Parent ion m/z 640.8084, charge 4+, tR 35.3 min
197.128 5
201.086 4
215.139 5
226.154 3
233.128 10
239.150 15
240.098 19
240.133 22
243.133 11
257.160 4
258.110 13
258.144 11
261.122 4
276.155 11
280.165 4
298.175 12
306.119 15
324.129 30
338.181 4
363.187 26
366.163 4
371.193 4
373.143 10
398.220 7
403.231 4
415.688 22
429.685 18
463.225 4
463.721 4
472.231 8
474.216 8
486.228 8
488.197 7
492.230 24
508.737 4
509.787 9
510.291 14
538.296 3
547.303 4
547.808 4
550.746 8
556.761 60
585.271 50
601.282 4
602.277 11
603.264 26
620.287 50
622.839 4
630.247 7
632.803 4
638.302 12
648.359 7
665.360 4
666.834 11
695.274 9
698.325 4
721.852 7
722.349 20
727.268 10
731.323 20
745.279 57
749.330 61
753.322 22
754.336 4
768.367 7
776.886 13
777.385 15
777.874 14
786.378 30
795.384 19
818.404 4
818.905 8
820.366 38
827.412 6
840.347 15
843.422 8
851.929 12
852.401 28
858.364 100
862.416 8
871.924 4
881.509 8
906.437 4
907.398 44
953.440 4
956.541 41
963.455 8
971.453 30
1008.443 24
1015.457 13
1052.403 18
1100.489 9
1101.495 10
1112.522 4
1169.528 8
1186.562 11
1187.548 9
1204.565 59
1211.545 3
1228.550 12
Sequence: C[Carbamidomethyl]PKDEDLLEQKPVTSAEQESEK (99%)
Molecular formula: C106H174N28O43S | Calculated monoisotopic mass: 2559.2010 Da | Precursor error: +1.4 ppm | Explained intensity: 65% | Cleavages seen: 15 of 21 | Source protein: Putative Polycomb group protein ASXL2 (ASXL2, Q76L83) | Species: Homo sapiens
Fragment ions:
197.128  int(PV)
201.086  int(AE)
215.139  int(LE-CO)
226.154  int(PK)
240.098  int(EQ-H2O)
243.133  int(LE)
257.160  int(QK)
258.110  int(EQ)
258.144  y2-H2O
276.155  y2
280.165  int(PVT-H2O)
298.175  int(PVT)
363.187  y3
366.163  y6-H2O++
371.193  int(LEQ)
373.143  b6++
429.685  b7++
474.216  y4-H2O
486.228  b8++
488.197  int(KDED)
492.230  y4
550.746  b9++
602.277  y5-H2O
603.264  y5-NH3
620.287  y5
630.247  b5
666.834  y12++
721.852  y13-H2O++
722.349  y13-NH3++
727.268  b6-H2O
731.323  y6-H2O
745.279  b6
749.330  y6
776.886  b13++
777.385  b13++ isotope
786.378  y14-H2O++
795.384  y14++
818.404  b14-H2O++
818.905  b14-H2O++ isotope
820.366  y7
827.412  b14++
840.347  b7-H2O
851.929  y15++
858.364  b7
862.416  b15-NH3++
906.437  b16++
907.398  y8
953.440  b8-H2O
971.453  b8
1008.443  y9
1100.489  b9
1101.495  b9 isotope
1186.562  y11-H2O
1187.548  y11-NH3
1204.565  y11
1228.550  b10

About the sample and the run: Species sampled: Homo sapiens. Sample conditions: strain: K562; treatment: none (nuclear proteome); extract: nuclear extract, FASP digest; method: label-free, SAX fractionation; fraction: SAX pH 4. Digestion was done with trypsin. Acquired with HCD fragmentation.